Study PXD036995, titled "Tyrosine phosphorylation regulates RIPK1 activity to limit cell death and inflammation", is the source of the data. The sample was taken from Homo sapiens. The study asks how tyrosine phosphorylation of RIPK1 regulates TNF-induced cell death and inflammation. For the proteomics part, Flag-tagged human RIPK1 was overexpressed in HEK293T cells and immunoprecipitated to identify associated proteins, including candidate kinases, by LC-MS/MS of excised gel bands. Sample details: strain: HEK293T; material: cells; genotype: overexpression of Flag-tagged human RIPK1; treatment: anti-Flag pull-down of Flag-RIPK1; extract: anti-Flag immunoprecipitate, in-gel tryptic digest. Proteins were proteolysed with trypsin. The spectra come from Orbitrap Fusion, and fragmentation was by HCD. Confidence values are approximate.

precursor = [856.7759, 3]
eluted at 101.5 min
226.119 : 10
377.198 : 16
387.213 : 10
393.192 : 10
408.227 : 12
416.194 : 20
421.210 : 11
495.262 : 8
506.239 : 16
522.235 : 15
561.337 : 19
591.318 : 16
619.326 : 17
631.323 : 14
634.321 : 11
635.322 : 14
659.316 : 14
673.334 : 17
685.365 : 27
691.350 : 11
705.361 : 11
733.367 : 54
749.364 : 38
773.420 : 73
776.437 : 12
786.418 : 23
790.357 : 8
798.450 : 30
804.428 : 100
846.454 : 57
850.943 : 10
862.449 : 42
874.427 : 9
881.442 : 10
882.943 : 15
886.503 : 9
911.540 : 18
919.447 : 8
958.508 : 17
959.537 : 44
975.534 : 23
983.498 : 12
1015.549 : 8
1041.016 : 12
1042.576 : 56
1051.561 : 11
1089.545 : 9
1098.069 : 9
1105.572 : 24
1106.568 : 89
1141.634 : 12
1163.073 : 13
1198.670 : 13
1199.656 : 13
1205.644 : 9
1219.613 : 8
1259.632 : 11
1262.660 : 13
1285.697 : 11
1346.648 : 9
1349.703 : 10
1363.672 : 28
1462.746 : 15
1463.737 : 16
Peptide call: VGGPPPEGLPGFNSGVMLLNLEAM[+15.9949]R
Assignment confidence: 0.50
Next best: VGGPPPEGLPGFNSGVM[+15.9949]LLNLEAMR (0.45)
Localization is not certain.
Taxon: Homo sapiens
Annotated peaks, assuming the first: y_3 393.192; b_5 408.227; internal-PGFN 416.194; internal-PPPE 421.210; y_4 522.235; internal-PPPEGL 591.318; b_7 634.321; y_5 635.322; b_8-H2O 673.334; y_6-CH4SO 685.365; b_8 691.350; y_6 749.364; a_9 776.437; b_9-H2O 786.418; y_7-CH4SO 798.450; b_9 804.428; y_16-CH4SO++ 850.943; y_7 862.449; y_16-NH3++ 874.427; y_16++ 882.943; y_8-CH4SO 911.540; b_11 958.508; y_8 975.534; y_9-CH4SO 1042.576; y_9-NH3 1089.545; b_12 1105.572; y_9 1106.568; y_11-CH4SO 1198.670; y_10 1205.644; b_13 1219.613; y_11 1262.660; y_12-CH4SO 1285.697; b_15-NH3 1346.648; y_12 1349.703; b_15 1363.672; b_16 1462.746; y_13 1463.737